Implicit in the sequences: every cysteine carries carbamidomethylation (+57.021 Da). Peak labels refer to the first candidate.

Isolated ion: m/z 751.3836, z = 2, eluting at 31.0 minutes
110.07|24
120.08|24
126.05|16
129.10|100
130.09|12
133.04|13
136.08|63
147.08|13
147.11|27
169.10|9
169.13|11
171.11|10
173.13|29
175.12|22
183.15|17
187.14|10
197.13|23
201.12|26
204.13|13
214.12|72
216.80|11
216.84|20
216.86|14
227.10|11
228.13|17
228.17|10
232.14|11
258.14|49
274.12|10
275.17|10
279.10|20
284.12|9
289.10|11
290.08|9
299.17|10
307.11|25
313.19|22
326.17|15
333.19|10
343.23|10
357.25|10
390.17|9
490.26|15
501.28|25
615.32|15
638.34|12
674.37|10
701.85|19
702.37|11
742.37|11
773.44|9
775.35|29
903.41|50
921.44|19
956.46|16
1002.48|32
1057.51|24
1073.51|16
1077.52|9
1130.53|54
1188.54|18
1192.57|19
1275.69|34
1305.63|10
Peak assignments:
m/z 147.11: y1 +K
m/z 204.13: y2 +G
m/z 275.17: y3 +A
m/z 490.26: y6 +GSA
m/z 921.44: y10
m/z 1077.52: y12 +GV
m/z 1192.57: y13 +D
m/z 1305.63: y14 +I
m/z 701.85: y15²⁺ +P
m/z 197.13: b2 +VP
m/z 129.10: y1-H2O
m/z 130.09: y1-NH3
m/z 258.14: y3-NH3
m/z 169.13: a2
m/z 742.37: precursor-H2O²⁺
m/z 133.04: Imm-C(cam)
Peptide: VPIDGVCTAVGSAAGK (confidence 90%)
Intensity explained: 27% | Backbone bonds with an ion: 9 of 15 | Precursor neutral mass: 1500.753 Da
Probable second peptide in the scan: SLGLGAVQCNPATGR, 2+, precursor 750.88. Ions: y1 175.12, b2 201.12, y2 232.14, y3 333.19, y5 501.28, y6 615.32, y7 775.35, y8 903.41, y9 1002.48, y10 1073.51, y11 1130.53

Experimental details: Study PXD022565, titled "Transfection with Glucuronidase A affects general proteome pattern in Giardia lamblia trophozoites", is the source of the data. The sample comes from Giardia duodenalis assemblage B. Sample conditions: strain: WBC6; material: trophozoites; genotype: wild type (untransfected); medium: modified TYI-S-33. Digested with trypsin. Mass spectrometer: Q Exactive HF. Fragmentation method: HCD.